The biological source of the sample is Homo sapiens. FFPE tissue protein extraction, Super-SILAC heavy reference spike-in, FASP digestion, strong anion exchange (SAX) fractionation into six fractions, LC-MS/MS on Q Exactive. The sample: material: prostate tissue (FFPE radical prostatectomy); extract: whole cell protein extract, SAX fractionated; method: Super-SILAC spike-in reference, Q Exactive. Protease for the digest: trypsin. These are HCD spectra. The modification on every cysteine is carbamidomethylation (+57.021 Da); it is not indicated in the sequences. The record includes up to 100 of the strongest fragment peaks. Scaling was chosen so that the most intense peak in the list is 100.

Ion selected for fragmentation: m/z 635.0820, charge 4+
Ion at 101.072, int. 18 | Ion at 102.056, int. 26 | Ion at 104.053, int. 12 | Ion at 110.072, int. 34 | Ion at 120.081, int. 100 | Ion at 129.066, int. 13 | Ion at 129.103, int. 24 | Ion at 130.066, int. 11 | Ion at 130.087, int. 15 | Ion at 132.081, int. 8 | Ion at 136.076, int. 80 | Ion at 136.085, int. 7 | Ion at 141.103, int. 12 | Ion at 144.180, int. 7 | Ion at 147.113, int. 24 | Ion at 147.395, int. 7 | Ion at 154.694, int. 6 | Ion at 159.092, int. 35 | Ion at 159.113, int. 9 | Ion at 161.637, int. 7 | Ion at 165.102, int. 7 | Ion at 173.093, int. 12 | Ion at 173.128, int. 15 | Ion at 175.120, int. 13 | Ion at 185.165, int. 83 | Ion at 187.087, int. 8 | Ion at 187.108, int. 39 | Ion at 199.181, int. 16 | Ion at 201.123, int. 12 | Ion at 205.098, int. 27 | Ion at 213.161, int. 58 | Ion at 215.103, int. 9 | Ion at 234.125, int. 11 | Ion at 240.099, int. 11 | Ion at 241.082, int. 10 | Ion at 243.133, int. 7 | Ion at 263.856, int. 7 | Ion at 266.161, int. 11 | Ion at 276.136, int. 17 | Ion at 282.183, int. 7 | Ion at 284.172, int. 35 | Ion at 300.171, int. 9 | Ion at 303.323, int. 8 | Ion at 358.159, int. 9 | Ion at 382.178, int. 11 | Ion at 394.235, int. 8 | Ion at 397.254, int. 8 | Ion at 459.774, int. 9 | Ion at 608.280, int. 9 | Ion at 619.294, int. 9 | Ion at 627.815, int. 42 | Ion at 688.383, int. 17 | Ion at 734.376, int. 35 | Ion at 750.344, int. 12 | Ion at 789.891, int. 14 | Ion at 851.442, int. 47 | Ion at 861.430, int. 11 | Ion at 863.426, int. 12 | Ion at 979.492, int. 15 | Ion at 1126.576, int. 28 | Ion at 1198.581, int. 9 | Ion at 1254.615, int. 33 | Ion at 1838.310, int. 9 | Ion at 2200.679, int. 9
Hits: {"LVLWTAEEQGGVGAFQYYQLHK": "90%"}
Chemical formula: C119H173N29O33
Calculated mass: 2536.2751 Da
Mass error: +9.4 ppm
Share of listed intensity explained: 68%
From protein: Carboxypeptidase Q (CPQ, Q9Y646)
Residues: 330-351
Protein's organism: Homo sapiens
Observed mass: 2536.299 Da
Peak identities:
147.113  y(1)
284.172  y(2)
397.254  y(3)
688.383  y(5)
851.442  y(6)
979.492  y(7)
1126.576  y(8)
1254.615  y(10)
627.815  y(10)++
734.376  y(13)++
213.161  b(2)
129.103  y(1)-H2O
130.087  y(1)-NH3
266.161  y(2)-H2O
619.294  y(10)-NH3++
789.891  y(14)-NH3++
185.165  a(2)
129.066  int GA
173.093  int TA
276.136  int FQ
300.171  int LW
101.072  imm Q
102.056  imm E
110.072  imm H
120.081  imm F
136.076  imm Y
159.092  imm W